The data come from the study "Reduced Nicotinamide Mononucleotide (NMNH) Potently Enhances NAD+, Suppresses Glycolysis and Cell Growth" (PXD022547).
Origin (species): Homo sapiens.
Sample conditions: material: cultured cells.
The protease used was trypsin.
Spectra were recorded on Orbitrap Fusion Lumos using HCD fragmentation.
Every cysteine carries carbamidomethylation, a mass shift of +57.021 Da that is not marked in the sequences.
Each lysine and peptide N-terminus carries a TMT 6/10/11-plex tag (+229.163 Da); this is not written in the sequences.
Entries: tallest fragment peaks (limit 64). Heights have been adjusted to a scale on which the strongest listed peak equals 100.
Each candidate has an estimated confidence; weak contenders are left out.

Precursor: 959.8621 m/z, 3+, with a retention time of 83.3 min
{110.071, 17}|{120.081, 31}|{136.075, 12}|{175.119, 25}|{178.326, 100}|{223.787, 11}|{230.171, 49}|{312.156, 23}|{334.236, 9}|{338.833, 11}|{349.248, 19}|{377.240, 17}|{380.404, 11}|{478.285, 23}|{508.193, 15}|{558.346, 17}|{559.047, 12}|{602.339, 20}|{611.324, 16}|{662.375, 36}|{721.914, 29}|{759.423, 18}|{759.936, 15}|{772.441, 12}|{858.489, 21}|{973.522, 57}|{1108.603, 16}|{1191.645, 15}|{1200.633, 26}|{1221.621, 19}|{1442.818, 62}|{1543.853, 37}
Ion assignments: {"y1 +R": 175.12, "y7^2+": 558.35, "y10 +PET": 1442.82, "y10^2+": 721.91, "y11 +T": 1543.85, "y11^2+": 772.44, "y17^2+": 1108.60, "y19^2+ +PS": 1200.63, "b1 +F": 377.24, "b2 +T": 478.29, "b4 +PS": 662.38, "b5 +P": 759.42, "b6 +V": 858.49, "b7 +D": 973.52, "b9 +FT": 1221.62, "y19-H2O^2+": 1191.65, "a1": 349.25, "internal PVD": 312.16, "Imm-F": 120.08, "cleaved tag": 230.17}
Interpretation: FTPSPVDFTITPETLQNVKER (prob. 0.99)
Modified residues: only the fixed ones
Elemental formula: C125[13C]8H211N29[15N]2O39
Calculated monoisotopic mass: 2876.5690 Da
Matched intensity: 69%
From protein: Vacuolar protein sorting-associated protein 26C (VPS26C, O14972)
Residues the ladder does not order: P3-S4, F8-T9, P12-T14, L15-E20